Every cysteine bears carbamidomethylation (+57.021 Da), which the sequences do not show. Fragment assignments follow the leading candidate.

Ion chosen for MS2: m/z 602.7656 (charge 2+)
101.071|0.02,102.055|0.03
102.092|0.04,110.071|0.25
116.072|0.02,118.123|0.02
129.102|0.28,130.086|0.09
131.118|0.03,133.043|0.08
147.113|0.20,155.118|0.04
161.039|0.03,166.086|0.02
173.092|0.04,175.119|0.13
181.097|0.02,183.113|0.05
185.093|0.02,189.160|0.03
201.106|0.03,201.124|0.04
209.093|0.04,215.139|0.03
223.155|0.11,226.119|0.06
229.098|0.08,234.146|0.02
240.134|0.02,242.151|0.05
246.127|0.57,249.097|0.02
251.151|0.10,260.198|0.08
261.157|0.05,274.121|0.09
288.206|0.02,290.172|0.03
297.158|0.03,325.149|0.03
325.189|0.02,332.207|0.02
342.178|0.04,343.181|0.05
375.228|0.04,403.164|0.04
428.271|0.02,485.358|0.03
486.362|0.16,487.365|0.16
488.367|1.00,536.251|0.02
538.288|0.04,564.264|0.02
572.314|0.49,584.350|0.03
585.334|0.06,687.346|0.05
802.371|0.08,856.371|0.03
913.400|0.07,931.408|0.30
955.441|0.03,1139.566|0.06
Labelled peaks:
y1 +R 175.119
y5 572.314
y6 +D 687.346
y7 +D 802.371
y8 +E 931.408
b2 +CL 274.121
b3 +E 403.164
y8-H2O 913.400
a1 133.043
a2 246.127
Q immonium 101.071
E immonium 102.055
Potential peptides:
* CLEDDPQTAR, probability 0.99
Formula: C47H77N15O20S | Theoretical neutral mass: 1203.5190 Da | Matched intensity: 34% | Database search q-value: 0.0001 | Protein: Nebulin isoform X1 (neb, A0AC58GGB3) | Location: 4484-4493 | Order taken from the database: C1-L2, P6-A9

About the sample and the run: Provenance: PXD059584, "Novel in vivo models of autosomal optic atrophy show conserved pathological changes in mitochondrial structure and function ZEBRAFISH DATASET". Sample from Danio rerio. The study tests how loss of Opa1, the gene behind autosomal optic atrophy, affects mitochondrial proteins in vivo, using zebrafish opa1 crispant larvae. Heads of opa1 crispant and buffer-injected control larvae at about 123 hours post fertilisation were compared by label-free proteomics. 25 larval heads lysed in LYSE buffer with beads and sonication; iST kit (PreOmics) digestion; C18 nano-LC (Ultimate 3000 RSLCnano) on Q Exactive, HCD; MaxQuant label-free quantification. Sample details: material: larval heads. Proteins were digested with trypsin. Note that the instrument was Q Exactive. Fragment peaks have been charge-reduced to 1+ wherever their charge could be determined.